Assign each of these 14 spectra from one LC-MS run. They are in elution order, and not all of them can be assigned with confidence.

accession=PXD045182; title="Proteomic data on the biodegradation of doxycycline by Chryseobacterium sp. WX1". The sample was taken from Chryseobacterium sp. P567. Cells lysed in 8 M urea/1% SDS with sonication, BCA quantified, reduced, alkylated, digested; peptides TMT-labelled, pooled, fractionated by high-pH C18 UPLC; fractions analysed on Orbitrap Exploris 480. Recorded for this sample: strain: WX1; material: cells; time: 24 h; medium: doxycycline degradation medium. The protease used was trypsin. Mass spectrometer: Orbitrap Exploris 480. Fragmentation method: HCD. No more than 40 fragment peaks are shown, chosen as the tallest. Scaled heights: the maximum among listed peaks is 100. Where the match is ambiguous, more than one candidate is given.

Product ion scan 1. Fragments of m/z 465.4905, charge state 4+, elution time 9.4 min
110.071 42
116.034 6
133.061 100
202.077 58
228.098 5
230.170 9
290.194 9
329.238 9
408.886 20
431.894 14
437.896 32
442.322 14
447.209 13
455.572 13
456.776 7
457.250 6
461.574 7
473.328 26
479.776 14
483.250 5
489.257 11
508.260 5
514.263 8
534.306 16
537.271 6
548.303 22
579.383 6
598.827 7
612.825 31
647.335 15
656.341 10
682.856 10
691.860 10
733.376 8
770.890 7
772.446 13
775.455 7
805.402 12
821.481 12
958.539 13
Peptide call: [TMT6plex]-VIHGGQHHESATGSVN, probability 99%
Mass error: +2.4 ppm | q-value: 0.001 | Precursor neutral mass: 1857.933 Da | Peptide ends: one end was not made by the enzyme | Order not shown by the fragments: G4-Q6, T12-G13, S14-V15
Ions assigned: y1+ 133.061 | b1+ 329.238 | b2+ 442.322 | b3+ 579.383 | b3++ 290.194 | b6+ 821.481 | b7+ 958.539 | b7++ 479.776 | b8++ 548.303 | b9++ 612.825 | b9+++ 408.886 | b10++ 656.341 | b10+++ 437.896 | b11++ 691.860 | b11+++ 461.574 | b13++ 770.890 | b13+++ 514.263 | y1-NH3+ 116.034 | b10-H2O++ 647.335 | b11-H2O++ 682.856 | b12-H2O++ 733.376 | b14-H2O++ 805.402 | imm(H) 110.071 | intact tag 230.170

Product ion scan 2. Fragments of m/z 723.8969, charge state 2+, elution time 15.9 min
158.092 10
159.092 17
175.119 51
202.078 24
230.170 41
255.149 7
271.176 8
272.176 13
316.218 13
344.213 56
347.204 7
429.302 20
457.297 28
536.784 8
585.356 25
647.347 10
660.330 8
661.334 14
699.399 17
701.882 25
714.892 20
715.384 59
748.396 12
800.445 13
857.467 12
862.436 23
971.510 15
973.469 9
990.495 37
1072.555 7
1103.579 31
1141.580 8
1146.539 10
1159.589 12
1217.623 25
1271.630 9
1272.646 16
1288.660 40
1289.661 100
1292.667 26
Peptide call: [TMT6plex]-NIQNTGNTSLR, probability 99%
Mass error: +0.2 ppm | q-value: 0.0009 | Precursor neutral mass: 1445.779 Da | Peptide ends: one end was not made by the enzyme | Order not shown by the fragments: none
Ions assigned: y1+ 175.119 | y6+ 647.347 | y7+ 748.396 | y8+ 862.436 | y9+ 990.495 | y10+ 1103.579 | b1+ 344.213 | b2+ 457.297 | b3+ 585.356 | b4+ 699.399 | b5+ 800.445 | b6+ 857.467 | b7+ 971.510 | b8+ 1072.555 | b9+ 1159.589 | y1-NH3+ 158.092 | y2-NH3+ 271.176 | y9-NH3+ 973.469 | b9-H2O+ 1141.580 | a1+ 316.218 | a2+ 429.302 | p-H2O++ 714.892 | p-NH3++ 715.384 | intact tag 230.170

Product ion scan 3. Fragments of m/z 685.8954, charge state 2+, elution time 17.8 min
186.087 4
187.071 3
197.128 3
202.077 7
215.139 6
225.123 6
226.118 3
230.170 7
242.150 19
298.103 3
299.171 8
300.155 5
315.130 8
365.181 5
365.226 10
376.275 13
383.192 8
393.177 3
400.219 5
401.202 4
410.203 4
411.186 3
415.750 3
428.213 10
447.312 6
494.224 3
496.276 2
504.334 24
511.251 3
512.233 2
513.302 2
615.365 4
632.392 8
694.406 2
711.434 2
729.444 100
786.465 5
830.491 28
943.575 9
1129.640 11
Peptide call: LQGEITPQGAK[TMT6plex], probability 99%
Mass error: -0.4 ppm | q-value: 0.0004 | Precursor neutral mass: 1369.776 Da | Order not shown by the fragments: L1-Q2
Ions assigned: y1+ 376.275 | y2+ 447.312 | y3+ 504.334 | y4+ 632.392 | y5+ 729.444 | y5++ 365.226 | y6+ 830.491 | y6++ 415.750 | y7+ 943.575 | y9+ 1129.640 | b2+ 242.150 | b3+ 299.171 | b4+ 428.213 | y4-NH3+ 615.365 | b2-NH3+ 225.123 | b4-H2O+ 410.203 | b4-NH3+ 411.186 | a4+ 400.219 | int. QG 186.087 | int. GE 187.071 | int. IT-H2O 197.128 | int. IT 215.139 | int. PQ 226.118 | int. GEI 300.155 | int. QGE 315.130 | int. GEIT 401.202 | intact tag 230.170

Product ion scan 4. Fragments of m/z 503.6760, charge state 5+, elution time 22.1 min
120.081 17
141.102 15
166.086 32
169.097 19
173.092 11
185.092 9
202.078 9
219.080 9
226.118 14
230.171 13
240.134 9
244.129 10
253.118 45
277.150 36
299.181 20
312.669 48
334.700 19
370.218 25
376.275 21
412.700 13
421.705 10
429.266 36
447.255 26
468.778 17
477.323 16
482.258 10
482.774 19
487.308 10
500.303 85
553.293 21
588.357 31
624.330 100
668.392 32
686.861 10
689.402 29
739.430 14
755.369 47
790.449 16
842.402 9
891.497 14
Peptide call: [TMT6plex]-GAAAPAAATAAAPATTETTTE[Dehydrated]TK[TMT6plex], probability 20%; or [TMT6plex]-GAAAPAAATAAAPATTETTT[Dehydrated]ETK[TMT6plex], probability 15%
Positional isomers that this scan does not fully resolve.
Precursor neutral mass: 2513.344 Da
Ions assigned (top candidate): y1+ 376.275 | y2+ 477.323 | y3+ 588.357 | y4+ 689.402 | y5+ 790.449 | y6+ 891.497 | b3+ 429.266 | b4+ 500.303 | b6+ 668.392 | b7+ 739.430 | y11-H2O++ 686.861 | int. AAT-H2O 226.118 | int. AAP 240.134 | int. AAT 244.129 | intact tag 230.171

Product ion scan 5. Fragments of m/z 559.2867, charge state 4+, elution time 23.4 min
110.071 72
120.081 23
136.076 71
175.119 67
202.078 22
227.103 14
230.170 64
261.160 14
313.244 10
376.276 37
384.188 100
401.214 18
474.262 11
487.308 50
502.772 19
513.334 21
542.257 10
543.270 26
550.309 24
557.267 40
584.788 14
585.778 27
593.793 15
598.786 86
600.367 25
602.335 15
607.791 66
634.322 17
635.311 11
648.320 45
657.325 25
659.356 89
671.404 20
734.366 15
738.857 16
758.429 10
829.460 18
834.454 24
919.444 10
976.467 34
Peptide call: [TMT6plex]-FQGGDNAGHTVYVGDE[Dehydrated]K[TMT6plex], probability 85%
Mass error: +0.3 ppm | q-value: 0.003 | Precursor neutral mass: 2233.118 Da | Order not shown by the fragments: F1-D5, N6-A7
Ions assigned: y1+ 376.276 | y2+ 487.308 | y3+ 602.335 | y4+ 659.356 | y5+ 758.429 | b5+ 734.366 | b7+ 919.444 | b8+ 976.467 | b9++ 557.267 | b10++ 607.791 | b11++ 657.325 | b12++ 738.857 | b10-H2O++ 598.786 | b11-H2O++ 648.320 | imm(H) 110.071 | imm(F) 120.081 | imm(Y) 136.076 | intact tag 230.170

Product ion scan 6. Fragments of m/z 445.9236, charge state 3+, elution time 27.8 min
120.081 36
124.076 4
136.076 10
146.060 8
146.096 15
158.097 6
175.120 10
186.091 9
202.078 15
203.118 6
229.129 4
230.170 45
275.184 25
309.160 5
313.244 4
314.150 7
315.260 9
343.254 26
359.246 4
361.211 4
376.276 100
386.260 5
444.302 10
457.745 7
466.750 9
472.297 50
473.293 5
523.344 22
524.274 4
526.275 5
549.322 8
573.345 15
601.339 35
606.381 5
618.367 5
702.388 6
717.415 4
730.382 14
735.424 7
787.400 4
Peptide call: [TMT6plex]-LEEET[Dehydrated]FK[TMT6plex], probability 90%
Mass error: +0.2 ppm | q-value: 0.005 | Precursor neutral mass: 1334.749 Da | Order not shown by the fragments: none
Ions assigned: y1+ 376.276 | y2+ 523.344 | y3+ 606.381 | y4+ 735.424 | b1+ 343.254 | b2+ 472.297 | b3+ 601.339 | b4+ 730.382 | y1-NH3+ 359.246 | y4-H2O+ 717.415 | a1+ 315.260 | a2+ 444.302 | a3+ 573.345 | a4+ 702.388 | imm(F) 120.081 | intact tag 230.170

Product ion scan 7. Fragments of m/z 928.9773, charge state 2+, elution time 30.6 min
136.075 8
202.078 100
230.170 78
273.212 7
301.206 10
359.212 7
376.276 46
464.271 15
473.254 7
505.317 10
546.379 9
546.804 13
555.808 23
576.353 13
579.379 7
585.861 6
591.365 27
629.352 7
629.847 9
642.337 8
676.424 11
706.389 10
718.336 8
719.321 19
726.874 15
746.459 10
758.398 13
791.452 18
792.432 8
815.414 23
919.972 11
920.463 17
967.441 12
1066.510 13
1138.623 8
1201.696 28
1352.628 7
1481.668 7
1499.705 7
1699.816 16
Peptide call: [TMT6plex]-Q[Deamidated]NMDTFVSQAEK[TMT6plex], probability 85%; or [TMT6plex]-QN[Deamidated]MDTFVSQAEK[TMT6plex], probability 10%
Positional isomers that this scan does not fully resolve.
Mass error: +0.5 ppm | Precursor neutral mass: 1855.940 Da | Order not shown by the fragments: M3-D4, T5-F6, S8-Q9
Ions assigned (top candidate): y1+ 376.276 | y2+ 505.317 | y3+ 576.353 | y5+ 791.452 | y8+ 1138.623 | b1+ 359.212 | b2+ 473.254 | b4+ 719.321 | b6+ 967.441 | b7+ 1066.510 | b10+ 1352.628 | b11+ 1481.668 | p-H2O++ 919.972 | p-NH3++ 920.463 | intact tag 230.170

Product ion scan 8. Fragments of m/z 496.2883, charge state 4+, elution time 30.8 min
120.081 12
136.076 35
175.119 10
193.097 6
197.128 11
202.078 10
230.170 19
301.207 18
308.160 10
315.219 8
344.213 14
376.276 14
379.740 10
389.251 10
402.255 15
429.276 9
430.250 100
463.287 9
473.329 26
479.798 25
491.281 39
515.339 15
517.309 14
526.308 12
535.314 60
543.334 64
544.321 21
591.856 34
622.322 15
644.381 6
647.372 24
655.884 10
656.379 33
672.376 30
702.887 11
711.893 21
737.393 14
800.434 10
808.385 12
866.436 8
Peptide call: [TMT6plex]-AELEQLE[Dehydrated]TVERPK[TMT6plex], probability 75%; or [TMT6plex]-AELEQLET[Dehydrated]VERPK[TMT6plex], probability 10%
Positional isomers that this scan does not fully resolve.
Precursor neutral mass: 1981.124 Da
Ions assigned (top candidate): y1+ 376.276 | y2+ 473.329 | y3++ 315.219 | y4++ 379.740 | y5++ 429.276 | y6++ 479.798 | y7++ 535.314 | y8++ 591.856 | y9++ 655.884 | b1+ 301.207 | b2+ 430.250 | b3+ 543.334 | b4+ 672.376 | b5+ 800.434 | y7-H2O++ 526.308 | y9-NH3++ 647.372 | y10-NH3++ 711.893 | a2+ 402.255 | a3+ 515.339 | a4+ 644.381 | intact tag 230.170

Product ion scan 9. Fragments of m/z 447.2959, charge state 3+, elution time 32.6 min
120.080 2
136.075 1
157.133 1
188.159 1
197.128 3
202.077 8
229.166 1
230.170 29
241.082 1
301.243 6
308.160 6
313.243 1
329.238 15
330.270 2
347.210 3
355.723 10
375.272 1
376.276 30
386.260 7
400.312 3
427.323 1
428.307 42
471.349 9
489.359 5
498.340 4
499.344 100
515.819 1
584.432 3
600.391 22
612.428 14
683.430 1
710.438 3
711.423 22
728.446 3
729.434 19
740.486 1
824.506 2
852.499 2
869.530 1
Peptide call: [TMT6plex]-VVAIQE[Dehydrated]IK[TMT6plex], probability 80%
Precursor neutral mass: 1338.866 Da
Ions assigned: y1+ 376.276 | y2+ 489.359 | y3+ 600.391 | y4+ 728.446 | b1+ 329.238 | b2+ 428.307 | b3+ 499.344 | b4+ 612.428 | b5+ 740.486 | y4-H2O+ 710.438 | y4-NH3+ 711.423 | y4-H2O++ 355.723 | y5-NH3+ 824.506 | a1+ 301.243 | a2+ 400.312 | a3+ 471.349 | a4+ 584.432 | intact tag 230.170

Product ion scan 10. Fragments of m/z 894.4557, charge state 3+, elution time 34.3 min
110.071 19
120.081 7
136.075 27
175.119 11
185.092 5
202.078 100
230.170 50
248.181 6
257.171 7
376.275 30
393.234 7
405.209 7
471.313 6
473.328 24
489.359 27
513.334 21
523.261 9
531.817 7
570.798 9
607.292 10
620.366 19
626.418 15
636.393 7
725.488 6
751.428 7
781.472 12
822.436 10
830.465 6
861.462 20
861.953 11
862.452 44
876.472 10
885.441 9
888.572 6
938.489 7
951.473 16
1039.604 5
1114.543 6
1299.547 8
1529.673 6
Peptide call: [TMT6plex]-YVGAW[Oxidation]EYQGDDINAEVLHK[TMT6plex], probability 90%
Mass error: -3.2 ppm | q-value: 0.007 | Precursor neutral mass: 2680.345 Da | Order not shown by the fragments: V2-A4, Q8-D11, N13-E15
Ions assigned: y1+ 376.275 | y2+ 513.334 | y2++ 257.171 | y3+ 626.418 | y4+ 725.488 | y7+ 1039.604 | b1+ 393.234 | b4+ 620.366 | b5+ 822.436 | b6+ 951.473 | b7+ 1114.543 | b11+ 1529.673 | imm(H) 110.071 | imm(Y) 136.075 | intact tag 230.170

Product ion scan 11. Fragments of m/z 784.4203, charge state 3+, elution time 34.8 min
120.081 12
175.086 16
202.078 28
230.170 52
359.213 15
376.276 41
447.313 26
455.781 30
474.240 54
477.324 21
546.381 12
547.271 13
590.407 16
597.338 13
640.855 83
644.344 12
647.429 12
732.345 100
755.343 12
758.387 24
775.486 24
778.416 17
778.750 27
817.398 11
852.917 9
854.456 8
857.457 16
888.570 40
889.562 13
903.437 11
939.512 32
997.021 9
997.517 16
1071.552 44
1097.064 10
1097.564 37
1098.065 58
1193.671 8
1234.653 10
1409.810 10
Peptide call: unassigned
Precursor neutral mass: 2350.239 Da

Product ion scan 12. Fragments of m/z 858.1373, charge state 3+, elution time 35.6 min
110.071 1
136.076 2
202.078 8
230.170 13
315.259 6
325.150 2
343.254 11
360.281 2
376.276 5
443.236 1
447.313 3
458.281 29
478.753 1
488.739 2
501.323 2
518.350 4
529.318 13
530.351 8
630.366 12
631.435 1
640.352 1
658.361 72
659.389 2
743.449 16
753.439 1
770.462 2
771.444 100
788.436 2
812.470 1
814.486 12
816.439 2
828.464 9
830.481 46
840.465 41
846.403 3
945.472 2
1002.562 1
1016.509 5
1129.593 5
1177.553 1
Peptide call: [TMT6plex]-ITDDDGVAIPSASVTIEEPGK[TMT6plex], probability 90%
Mass error: +8.4 ppm | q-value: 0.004 | Precursor neutral mass: 2571.390 Da | Order not shown by the fragments: T2-G6, P10-V14, T15-I16, P19-G20
Ions assigned: y1+ 376.276 | y3+ 530.351 | y4+ 659.389 | y5+ 788.436 | y7+ 1002.562 | b1+ 343.254 | b6+ 846.403 | b7+ 945.472 | b8+ 1016.509 | b9+ 1129.593 | a1+ 315.259 | intact tag 230.170

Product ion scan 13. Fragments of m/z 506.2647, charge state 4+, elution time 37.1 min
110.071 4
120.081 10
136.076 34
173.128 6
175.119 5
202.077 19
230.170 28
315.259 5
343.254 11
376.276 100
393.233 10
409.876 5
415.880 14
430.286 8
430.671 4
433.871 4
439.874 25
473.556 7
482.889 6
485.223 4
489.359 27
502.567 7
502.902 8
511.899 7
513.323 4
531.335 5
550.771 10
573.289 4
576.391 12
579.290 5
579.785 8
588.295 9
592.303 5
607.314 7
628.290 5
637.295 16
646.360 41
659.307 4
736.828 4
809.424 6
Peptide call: [TMT6plex]-ISTDYLIEDESLK[TMT6plex], carrying a calcium ion in place of two protons (+37.947 Da) at an undetermined site, probability 90%
Precursor neutral mass: 2021.030 Da
Ions assigned: y1+ 376.276 | y2+ 489.359 | y3+ 576.391 | y7++ 550.771 | y8++ 607.314 | b1+ 343.254 | b2+ 430.286 | b3+ 531.335 | b4+ 646.360 | b5+ 809.424 | y6-H2O++ 485.223 | b3-H2O+ 513.323 | a1+ 315.259 | imm(Y) 136.076 | intact tag 230.170

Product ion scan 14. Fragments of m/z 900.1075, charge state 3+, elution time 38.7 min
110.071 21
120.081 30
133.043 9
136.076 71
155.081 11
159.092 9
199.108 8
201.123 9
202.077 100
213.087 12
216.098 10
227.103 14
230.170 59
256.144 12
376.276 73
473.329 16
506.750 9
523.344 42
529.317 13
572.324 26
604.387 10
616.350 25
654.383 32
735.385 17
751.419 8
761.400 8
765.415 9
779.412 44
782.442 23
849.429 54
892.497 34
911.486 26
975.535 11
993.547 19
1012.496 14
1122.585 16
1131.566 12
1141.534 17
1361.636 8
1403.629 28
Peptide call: [TMT6plex]-EGLSYLTESQNDGYEQMFK[TMT6plex] selected as M+1, probability 85%; or [TMT6plex]-EGLSYLTESQN[Deamidated]DGYEQMFK[TMT6plex], probability 10%
Either deamidation, or the instrument picked a heavier isotope.
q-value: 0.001 | Precursor neutral mass: 2697.301 Da (M+1 peak) | Order not shown by the fragments: E1-G2, S9-D12, G13-Y14
Ions assigned (top candidate): y1+ 376.276 | y2+ 523.344 | y3+ 654.383 | y4+ 782.442 | y5+ 911.486 | y7+ 1131.566 | y17++ 1141.534 | b3+ 529.317 | b4+ 616.350 | b5+ 779.412 | b6+ 892.497 | b7+ 993.547 | b8+ 1122.585 | y4-NH3+ 765.415 | b5-H2O+ 761.400 | b7-H2O+ 975.535 | a5+ 751.419 | int. LS 201.123 | int. SQ 216.098 | imm(F) 120.081 | imm(Y) 136.076 | intact tag 230.170